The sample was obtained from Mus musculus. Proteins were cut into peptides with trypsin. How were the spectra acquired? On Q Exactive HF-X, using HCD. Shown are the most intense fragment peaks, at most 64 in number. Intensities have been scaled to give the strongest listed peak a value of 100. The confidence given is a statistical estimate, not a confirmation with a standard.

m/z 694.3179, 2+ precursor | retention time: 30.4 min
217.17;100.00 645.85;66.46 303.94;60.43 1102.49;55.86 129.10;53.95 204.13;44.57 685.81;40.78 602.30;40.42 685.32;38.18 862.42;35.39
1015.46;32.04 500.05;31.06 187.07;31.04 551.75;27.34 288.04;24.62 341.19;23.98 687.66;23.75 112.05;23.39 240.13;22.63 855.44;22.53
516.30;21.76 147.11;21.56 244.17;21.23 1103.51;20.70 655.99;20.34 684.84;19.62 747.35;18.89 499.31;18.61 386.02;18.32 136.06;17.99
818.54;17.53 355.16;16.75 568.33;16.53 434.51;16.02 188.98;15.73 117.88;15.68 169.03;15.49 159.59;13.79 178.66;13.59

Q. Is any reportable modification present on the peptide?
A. Yes, it bears carbamidomethylation on C5.

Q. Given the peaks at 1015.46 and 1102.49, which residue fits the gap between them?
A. Observed difference: 87.03. Matching residue: serine (S). Residue mass: 87.03.

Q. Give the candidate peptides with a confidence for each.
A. EGVSC[Carbamidomethyl]EASNIHGK [0.99]

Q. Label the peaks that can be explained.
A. 129.10 = y1-H2O+, 147.11 = y1+, 187.07 = b2+, 204.13 = y2+, 341.19 = y3+, 355.16 = b4-H2O+, 551.75 = y10++, 568.33 = y5+, 685.32 = parent-H2O++, 685.81 = parent-NH3++, 855.44 = y8+, 1015.46 = y9+, 1102.49 = y10+